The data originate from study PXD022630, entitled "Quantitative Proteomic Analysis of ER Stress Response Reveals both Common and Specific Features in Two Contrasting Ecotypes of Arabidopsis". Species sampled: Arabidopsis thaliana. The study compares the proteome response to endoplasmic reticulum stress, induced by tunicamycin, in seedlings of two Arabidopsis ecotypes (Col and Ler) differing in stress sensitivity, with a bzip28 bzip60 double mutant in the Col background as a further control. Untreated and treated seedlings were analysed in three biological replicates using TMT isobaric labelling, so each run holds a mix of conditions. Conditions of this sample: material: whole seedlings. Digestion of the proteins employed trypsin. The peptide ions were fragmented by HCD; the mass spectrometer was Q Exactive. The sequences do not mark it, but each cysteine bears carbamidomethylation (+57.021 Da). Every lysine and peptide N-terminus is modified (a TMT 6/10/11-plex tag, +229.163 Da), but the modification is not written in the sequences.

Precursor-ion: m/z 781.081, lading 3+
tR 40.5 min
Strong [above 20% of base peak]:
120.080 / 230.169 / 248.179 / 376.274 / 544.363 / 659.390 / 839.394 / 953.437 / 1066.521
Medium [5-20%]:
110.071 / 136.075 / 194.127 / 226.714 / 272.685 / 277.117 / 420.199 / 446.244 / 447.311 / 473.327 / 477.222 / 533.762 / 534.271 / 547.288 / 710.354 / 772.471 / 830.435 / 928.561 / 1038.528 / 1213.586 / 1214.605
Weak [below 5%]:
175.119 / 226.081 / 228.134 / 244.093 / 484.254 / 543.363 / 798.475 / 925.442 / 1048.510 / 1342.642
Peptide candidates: {"TDTYENLFEAGVIDPAK": "99%"}
Modified residues: only the fixed ones; Calculated mass: 2340.2255 Da; Matched intensity: 79%; Bonds covered: 14 of 16; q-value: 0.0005; Measured neutral mass: 2340.221 Da; Residues whose order the peaks leave open: T1-D2, G11-V12
Assigned peaks: y1 +K (376.274) | y2 +A (447.311) | y3 +P (544.363) | y3^2 (272.685) | y4 +D (659.390) | y5 +I (772.471) | y7 +GV (928.561) | b2 +TD (446.244) | b3 +T (547.288) | b4 +Y (710.354) | b5 +E (839.394) | b6 +N (953.437) | b7 +L (1066.521) | b8 +F (1213.586) | b9 +E (1342.642) | b7-H2O (1048.510) | a6 (925.442) | a7 (1038.528) | int. EN-H2O (226.081) | int. NL (228.134) | int. EN (244.093) | int. FE (277.117) | imm F (120.080) | imm Y (136.075) | whole tag (230.169) | b8 isotope (1214.605)